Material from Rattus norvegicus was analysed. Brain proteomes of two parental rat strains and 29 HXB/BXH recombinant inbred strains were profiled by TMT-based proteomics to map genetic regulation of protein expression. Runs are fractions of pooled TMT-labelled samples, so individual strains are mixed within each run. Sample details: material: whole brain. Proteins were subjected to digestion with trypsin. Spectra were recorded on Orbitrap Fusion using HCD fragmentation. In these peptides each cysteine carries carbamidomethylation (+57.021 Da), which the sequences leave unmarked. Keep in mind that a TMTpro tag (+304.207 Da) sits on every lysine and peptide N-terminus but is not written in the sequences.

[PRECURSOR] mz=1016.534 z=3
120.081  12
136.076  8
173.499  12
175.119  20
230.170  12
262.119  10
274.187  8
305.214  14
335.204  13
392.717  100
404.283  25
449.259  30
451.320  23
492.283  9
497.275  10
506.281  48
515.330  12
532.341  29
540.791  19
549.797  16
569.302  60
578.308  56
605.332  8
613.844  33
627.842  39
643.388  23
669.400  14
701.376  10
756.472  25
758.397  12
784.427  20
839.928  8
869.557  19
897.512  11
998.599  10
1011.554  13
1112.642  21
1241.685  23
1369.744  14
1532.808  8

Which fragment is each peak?
120.081 [Imm-F], 136.076 [Imm-Y], 175.119 [y(1)], 262.119 [int. FN], 274.187 [y(2)], 305.214 [whole tag], 335.204 [b(3)^2+], 392.717 [b(4)^2+], 404.283 [b(1)], 449.259 [b(5)^2+], 497.275 [b(6)-H2O^2+], 506.281 [b(6)^2+], 515.330 [y(4)], 532.341 [b(2)], 540.791 [b(7)-H2O^2+], 549.797 [b(7)^2+], 569.302 [b(8)-H2O^2+], 578.308 [b(8)^2+], 627.842 [b(9)^2+], 643.388 [y(5)], 669.400 [b(3)], 701.376 [b(10)^2+], 756.472 [y(6)], 758.397 [b(11)^2+], 784.427 [b(4)], 839.928 [b(12)^2+], 869.557 [y(7)], 897.512 [b(5)], 998.599 [y(8)], 1011.554 [b(6)], 1112.642 [y(9)], 1241.685 [y(10)], 1369.744 [y(11)], 1532.808 [y(12)]

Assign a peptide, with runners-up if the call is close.
VQHDLNSGVFNYQENEIIQQIVR, very strong, 99%

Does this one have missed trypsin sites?
None were missed.

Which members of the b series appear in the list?
b1, b2, b3, b4, b5, b6, b7, b8, b9, b10, b11 and b12.

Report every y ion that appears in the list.
y1, y2, y4, y5, y6, y7, y8, y9, y10, y11 and y12.

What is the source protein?
Potassium/sodium hyperpolarization-activated cyclic nucleotide-gated channel 4 (Hcn4, Q9JKA7), residues 725 to 747.